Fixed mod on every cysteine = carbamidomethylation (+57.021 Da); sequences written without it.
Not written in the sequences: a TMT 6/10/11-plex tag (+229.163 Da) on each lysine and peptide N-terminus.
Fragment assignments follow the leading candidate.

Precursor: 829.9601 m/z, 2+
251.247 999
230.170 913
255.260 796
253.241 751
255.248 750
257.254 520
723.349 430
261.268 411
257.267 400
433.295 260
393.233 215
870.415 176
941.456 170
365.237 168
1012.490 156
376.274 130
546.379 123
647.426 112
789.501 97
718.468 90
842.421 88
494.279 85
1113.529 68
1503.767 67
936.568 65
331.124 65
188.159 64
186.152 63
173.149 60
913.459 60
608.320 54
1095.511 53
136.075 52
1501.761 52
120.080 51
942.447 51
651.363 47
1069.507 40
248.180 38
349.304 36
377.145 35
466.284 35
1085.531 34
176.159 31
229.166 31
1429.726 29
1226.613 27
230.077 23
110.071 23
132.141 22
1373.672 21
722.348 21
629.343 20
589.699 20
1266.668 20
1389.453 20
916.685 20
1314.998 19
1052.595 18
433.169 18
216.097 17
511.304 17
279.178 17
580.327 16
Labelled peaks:
376.274 → y1
433.295 → y2
546.379 → y3
647.426 → y4
718.468 → y5
789.501 → y6
936.568 → y7
393.233 → b1
494.279 → b2
608.320 → b3
723.349 → b4
870.415 → b5
941.456 → b6
1012.490 → b7
1113.529 → b8
1226.613 → b9
365.237 → a1
466.284 → a2
580.327 → a3
842.421 → a5
913.459 → a6
331.124 → internal-TND
377.145 → internal-NDF
120.080 → immonium F
136.075 → immonium Y
230.170 → whole tag
Proposed sequence: YTNDFAATIGK
Match confidence: 99%
PTMs: only the fixed ones | Molecular formula: C70[13C]8H121N15[15N]2O22 | Calculated mass: 1657.9081 Da | Error: -1.5 ppm | Cleavages seen: 10 of 10 | Order not shown by the fragments: none

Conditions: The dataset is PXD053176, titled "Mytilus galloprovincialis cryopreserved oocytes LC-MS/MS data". This sample is of Mytilus galloprovincialis origin. Sample details: material: oocytes; multiplexed conditions: seawater control, DMSO 1.5 M, ethylene glycol 1.5 M, each cryoprotectant with flash freezing or monitored slow freezing; fraction: 5. Protein cleavage by trypsin. The experiment used LTQ Orbitrap Elite as its mass spectrometer.